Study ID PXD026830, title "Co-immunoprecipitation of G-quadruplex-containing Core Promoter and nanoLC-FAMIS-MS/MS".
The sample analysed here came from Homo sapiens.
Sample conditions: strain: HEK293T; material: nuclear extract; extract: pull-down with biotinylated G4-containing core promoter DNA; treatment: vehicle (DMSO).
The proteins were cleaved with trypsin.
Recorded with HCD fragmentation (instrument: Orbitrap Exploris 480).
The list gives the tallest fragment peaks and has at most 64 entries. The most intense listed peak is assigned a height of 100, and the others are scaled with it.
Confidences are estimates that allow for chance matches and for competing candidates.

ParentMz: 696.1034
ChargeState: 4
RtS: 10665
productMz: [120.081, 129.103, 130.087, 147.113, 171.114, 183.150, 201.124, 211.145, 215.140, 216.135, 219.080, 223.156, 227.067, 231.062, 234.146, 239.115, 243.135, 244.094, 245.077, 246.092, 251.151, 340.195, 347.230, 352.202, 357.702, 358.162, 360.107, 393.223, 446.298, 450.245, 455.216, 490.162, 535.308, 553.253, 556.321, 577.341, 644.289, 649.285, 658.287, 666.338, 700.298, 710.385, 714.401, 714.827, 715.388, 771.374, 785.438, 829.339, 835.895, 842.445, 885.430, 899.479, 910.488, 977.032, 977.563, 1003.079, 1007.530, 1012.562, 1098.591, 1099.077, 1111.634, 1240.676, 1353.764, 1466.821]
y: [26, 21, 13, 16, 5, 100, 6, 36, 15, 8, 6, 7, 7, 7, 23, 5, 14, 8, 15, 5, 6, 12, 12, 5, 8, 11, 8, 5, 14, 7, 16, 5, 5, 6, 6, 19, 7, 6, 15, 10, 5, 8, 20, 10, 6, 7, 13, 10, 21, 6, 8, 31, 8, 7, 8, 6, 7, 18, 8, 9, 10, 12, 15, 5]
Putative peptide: PLEDMNEFTTHILEVINAHMVLSK, probability 99%
Formula: C123H197N31O38S2; Calculated monoisotopic mass: 2780.3877 Da; Bonds covered: 19 of 23; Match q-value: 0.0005; Protein match: Replication protein A 32 kDa subunit (RPA2, P15927); Position in protein: 148-171; Protein's organism: Homo sapiens; Neutral mass: 2780.384 Da
Fragment assignments:
mz,ion
120.081,Imm-F
129.103,y1-H2O
130.087,y1-NH3
147.113,y1
183.150,a2
201.124,internal LS
211.145,b2
215.140,y4-NH3++
216.135,y2-H2O
223.156,internal HI-CO
227.067,internal ED-H2O
234.146,y2
239.115,internal TH
243.135,internal LE
244.094,internal NE
245.077,internal ED
246.092,internal MN
251.151,internal HI
347.230,y3
352.202,internal THI
357.702,y6++
358.162,internal LED
393.223,y7++
446.298,y4
450.245,y8++
455.216,b4
490.162,internal EDMN
535.308,y14+++
556.321,y10++
577.341,y5
649.285,b11-H2O++
658.287,b11++
700.298,b6
714.401,y6
714.827,b12++
771.374,b13++
785.438,y7
829.339,b7
835.895,b14++
885.430,b15++
899.479,y8
977.032,y17++
1012.562,y9
1098.591,y19++
1111.634,y10
1240.676,y11
1353.764,y12